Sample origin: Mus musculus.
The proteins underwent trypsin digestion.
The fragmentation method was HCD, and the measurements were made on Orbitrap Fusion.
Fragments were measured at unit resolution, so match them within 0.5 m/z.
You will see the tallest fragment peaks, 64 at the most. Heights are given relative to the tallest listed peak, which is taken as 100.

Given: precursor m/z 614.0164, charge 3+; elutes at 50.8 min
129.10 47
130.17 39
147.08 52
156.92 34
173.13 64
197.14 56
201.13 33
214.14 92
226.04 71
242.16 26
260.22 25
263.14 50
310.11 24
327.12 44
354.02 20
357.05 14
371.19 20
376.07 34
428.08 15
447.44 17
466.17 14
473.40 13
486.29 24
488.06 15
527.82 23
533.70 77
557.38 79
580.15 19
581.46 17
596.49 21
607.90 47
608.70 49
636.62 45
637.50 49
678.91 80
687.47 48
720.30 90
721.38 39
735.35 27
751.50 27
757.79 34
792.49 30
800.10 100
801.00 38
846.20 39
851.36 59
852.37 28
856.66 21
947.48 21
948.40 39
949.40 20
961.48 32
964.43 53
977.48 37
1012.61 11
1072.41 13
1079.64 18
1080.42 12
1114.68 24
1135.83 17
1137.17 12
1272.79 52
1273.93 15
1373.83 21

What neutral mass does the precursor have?
(m/z − 1.00728) × 3 = 1839.027 Da.

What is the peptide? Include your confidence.
* QLPQTPLTPRPSITYK - 99%

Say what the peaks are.
y14^2 (800.10), a2 (214.14), y14^3 (533.70), y1 (147.08), y11 (1272.79), y12^2 (687.47), y1-H2O (129.10), y8 (961.48), y13^2 (751.50), b2 (242.16), b10-H2O (1114.68), y2 (310.11), y12 (1373.83), y15^2 (856.66), y11 iso1 (1273.93)

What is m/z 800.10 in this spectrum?
The ion y14^2 gives the peak at m/z 800.10; it corresponds to the last 14 residues (PQTPLTPRPSITYK), charge 2+.